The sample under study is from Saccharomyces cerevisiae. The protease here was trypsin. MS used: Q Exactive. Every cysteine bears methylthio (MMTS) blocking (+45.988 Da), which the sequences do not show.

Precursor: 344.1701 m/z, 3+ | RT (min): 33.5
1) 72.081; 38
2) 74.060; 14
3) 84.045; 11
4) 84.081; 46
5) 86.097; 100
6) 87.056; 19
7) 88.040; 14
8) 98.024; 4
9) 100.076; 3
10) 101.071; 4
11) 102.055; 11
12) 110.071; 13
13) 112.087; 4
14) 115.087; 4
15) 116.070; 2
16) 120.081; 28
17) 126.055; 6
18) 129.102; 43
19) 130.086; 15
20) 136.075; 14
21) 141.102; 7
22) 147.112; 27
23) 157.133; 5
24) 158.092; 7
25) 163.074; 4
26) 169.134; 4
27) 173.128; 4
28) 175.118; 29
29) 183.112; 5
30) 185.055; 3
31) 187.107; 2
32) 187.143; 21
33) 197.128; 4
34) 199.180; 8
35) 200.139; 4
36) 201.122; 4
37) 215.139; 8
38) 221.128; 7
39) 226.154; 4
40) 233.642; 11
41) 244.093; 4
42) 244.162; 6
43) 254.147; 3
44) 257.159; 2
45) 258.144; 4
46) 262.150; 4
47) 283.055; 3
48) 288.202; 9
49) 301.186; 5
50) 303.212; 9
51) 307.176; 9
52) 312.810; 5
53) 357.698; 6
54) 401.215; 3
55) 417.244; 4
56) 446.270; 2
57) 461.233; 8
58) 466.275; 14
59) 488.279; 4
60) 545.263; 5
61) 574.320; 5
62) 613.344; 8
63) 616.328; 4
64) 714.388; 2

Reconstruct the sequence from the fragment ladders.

A neutral mass of 1029.488 Da follows from the precursor at m/z 344.1701 with charge 3+.

The y series goes from the C-terminus, and its starting value is water plus a proton (19.018):
y1 175.118: +156.100 = R
y2 303.212: +128.094 = K
y3 466.275: +163.063 = Y
y4 613.344: +147.069 = F
y5 714.388: +101.044 = T
The last y ion falls 316.11 short of MH+, which corresponds to residues left unassigned

Combined: {316.11}TFYKR. These steps give only the mass of each gap.

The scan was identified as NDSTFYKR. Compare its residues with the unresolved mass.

316.11 Da is NDS, whose residues add up to 316.102.
Whole peptide: calculated 1029.488 Da, measured 1029.488.

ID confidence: 99%
Marked peaks: 74.060: imm(T) | 84.081: imm(K-NH3) | 87.056: a1 | 88.040: imm(D) | 112.087: imm(R-NH3) | 120.081: imm(F) | 136.075: imm(Y) | 158.092: y1-NH3 | 175.118: y1 | 233.642: y3²⁺ | 303.212: y2 | 307.176: y4²⁺ | 357.698: y5²⁺ | 401.215: y6²⁺ | 466.275: y3 | 613.344: y4 | 714.388: y5